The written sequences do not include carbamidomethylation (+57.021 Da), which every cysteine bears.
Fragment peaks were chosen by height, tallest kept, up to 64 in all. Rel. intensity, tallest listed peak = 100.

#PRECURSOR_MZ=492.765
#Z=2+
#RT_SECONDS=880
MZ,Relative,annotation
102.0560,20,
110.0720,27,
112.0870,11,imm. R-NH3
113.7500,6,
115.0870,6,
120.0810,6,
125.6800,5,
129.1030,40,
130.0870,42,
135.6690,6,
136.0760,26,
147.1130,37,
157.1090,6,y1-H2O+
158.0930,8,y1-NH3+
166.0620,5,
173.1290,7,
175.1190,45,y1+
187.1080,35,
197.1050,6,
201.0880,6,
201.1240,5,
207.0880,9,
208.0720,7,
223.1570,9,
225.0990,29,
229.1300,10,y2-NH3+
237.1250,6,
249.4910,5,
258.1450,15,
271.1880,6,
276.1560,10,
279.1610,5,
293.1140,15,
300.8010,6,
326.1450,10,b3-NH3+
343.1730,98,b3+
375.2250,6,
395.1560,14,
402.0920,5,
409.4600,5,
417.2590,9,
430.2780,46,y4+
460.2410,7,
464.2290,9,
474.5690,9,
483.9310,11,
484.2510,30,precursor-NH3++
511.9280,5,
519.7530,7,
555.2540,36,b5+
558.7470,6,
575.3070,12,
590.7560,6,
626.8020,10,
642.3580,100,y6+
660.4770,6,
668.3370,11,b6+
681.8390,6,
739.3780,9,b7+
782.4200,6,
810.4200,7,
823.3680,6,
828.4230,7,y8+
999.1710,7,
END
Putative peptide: RADPDLAAR
Estimated probability: 0.99
Modifications: none; Theoretical neutral mass: 983.5148 Da; Taxon: Mycobacterium tuberculosis; Neutral mass: 983.515 Da; Order taken from the database: A2-D3, P4-D5

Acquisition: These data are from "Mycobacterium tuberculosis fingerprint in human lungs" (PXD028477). Species in the dataset: Homo sapiens and Mycobacterium tuberculosis H37Rv. Recorded for this sample: material: exhaled breath condensate; extract: total protein, trypsin digest. The sample was digested using trypsin. Measurements were performed with Q Exactive HF-X as the instrument.